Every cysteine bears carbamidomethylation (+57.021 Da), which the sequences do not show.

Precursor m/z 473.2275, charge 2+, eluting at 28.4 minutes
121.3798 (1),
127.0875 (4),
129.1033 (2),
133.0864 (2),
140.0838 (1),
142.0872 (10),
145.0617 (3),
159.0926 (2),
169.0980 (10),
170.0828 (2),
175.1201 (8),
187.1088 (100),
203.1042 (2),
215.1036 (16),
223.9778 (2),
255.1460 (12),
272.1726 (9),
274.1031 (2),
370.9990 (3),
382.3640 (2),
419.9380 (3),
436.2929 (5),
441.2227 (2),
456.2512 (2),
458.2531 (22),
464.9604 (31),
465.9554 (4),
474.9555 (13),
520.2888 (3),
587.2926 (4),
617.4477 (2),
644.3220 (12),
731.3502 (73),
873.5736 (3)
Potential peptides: {"DVSGEWPR": "secure, 99%"}
PTMs: none
Calculated mass: 944.4352 Da
Share of listed intensity explained: 71%
Cleavages seen: 6 of 7
Stretches of unproven order: D1-V2
Marked peaks:
145.0617  SG internal
159.0926  immonium W
175.1201  y1
187.1088  a2
215.1036  b2
255.1460  y2-NH3
272.1726  y2
274.1031  SGE internal
441.2227  y3-NH3
458.2531  y3
587.2926  y4
644.3220  y5
731.3502  y6

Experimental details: Biological source: Homo sapiens. Protein digestion was performed with trypsin. How were the ions fragmented? By HCD.